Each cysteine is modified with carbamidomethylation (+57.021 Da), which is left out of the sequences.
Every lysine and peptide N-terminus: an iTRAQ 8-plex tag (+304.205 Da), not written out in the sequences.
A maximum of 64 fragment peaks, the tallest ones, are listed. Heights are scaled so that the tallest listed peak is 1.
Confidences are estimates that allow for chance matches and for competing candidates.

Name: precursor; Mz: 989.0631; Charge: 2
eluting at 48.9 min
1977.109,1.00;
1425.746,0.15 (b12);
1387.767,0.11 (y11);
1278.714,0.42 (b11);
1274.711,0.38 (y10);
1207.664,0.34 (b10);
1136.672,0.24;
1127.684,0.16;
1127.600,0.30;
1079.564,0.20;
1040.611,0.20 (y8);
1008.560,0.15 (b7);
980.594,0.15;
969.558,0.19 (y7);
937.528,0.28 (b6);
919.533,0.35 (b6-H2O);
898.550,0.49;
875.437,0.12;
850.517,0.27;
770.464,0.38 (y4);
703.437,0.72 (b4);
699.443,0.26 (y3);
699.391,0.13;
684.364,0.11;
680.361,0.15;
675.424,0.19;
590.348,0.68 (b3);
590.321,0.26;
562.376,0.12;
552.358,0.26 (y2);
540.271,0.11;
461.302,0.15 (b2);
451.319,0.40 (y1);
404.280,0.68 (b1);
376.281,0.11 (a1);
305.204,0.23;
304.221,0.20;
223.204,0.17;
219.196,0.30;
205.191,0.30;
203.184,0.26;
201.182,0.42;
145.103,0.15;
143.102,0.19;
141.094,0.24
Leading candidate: VGEIFSAAGAAFTK, 99%
PTMs: only the fixed ones | Formula: C77[13C]14H145N21[15N]2O25 | Mass error: -3.8 ppm | Matched intensity: 49% | Backbone bonds with an ion: 10 of 13 | Species: Felis catus | Neutral mass: 1976.112 Da

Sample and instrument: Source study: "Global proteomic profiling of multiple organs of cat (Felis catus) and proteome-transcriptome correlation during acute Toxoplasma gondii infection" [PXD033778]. This sample is of Felis catus origin. Sample details: time: 7 days post-infection. Proteins were cut into peptides with trypsin. What were the spectra measured on? TripleTOF 5600.